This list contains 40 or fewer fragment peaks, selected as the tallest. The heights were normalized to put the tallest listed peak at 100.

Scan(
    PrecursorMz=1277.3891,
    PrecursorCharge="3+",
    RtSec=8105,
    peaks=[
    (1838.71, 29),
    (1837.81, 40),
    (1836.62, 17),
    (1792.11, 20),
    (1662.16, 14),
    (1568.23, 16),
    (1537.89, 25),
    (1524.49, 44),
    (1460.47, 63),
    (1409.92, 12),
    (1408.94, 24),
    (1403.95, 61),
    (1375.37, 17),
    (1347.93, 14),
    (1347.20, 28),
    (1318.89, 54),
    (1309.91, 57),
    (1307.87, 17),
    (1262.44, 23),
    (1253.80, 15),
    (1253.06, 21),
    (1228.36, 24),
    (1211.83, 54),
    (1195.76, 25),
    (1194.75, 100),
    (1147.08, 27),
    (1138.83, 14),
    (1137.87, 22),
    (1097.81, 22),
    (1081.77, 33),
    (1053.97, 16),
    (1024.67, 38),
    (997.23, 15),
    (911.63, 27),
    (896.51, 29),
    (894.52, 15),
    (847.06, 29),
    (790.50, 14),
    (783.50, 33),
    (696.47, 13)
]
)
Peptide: [+304.2071]-SLSGK[+304.2071]PSGSLGIVSNNSVETIGLLQSTSGK[+304.2071]
How sure: 0.99
Matched intensity: 79% | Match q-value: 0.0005 | Protein match: Zinc finger protein 281 (ZNF281, Q9Y2X9) | Residues: 494-523 | Species: Homo sapiens | Precursor neutral mass: 3829.145 Da | Order taken from the database: S1-K5, P6-G11, S14-N15, N16-S17, T27-S28, G29-K30
Fragment ions:
y(9): 1194.75
b(24)++: 1460.47
b(23)++: 1403.95
b(21)-H2O++: 1309.91
b(21)++: 1318.89
b(25)++: 1524.49
y(7): 1024.67
b(5): 1081.77
y(5): 783.50
b(12)++: 847.06
b(13)++: 896.51
b(22)++: 1347.20
y(6): 911.63
b(18)++ or y(29)+++: 1147.08
y(12): 1537.89
y(9) iso1: 1195.76
y(11): 1408.94
b(20)++: 1262.44
y(8): 1137.87
b(17)++: 1097.81
b(13): 1792.11
y(25)++: 1375.37
y(10): 1307.87
b(26)++: 1568.23
b(15)++: 997.23
y(6)-NH3: 894.52
b(28)++: 1662.16
y(8) iso1: 1138.83
b(11)++: 790.50
y(4): 696.47

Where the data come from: Sample species: Homo sapiens. Sample details: strain: HEK293A; material: cells; extract: streptavidin pulldown of biotinylated proteins; multiplexed conditions: Galphaq(Q209L)-TurboID, Galphaq(wild type)-TurboID, TurboID-CaaX control. Peptides were generated by digestion with trypsin. Fragmentation: CID; instrument: Orbitrap Fusion. Expect fragment mass errors of up to 0.5 m/z.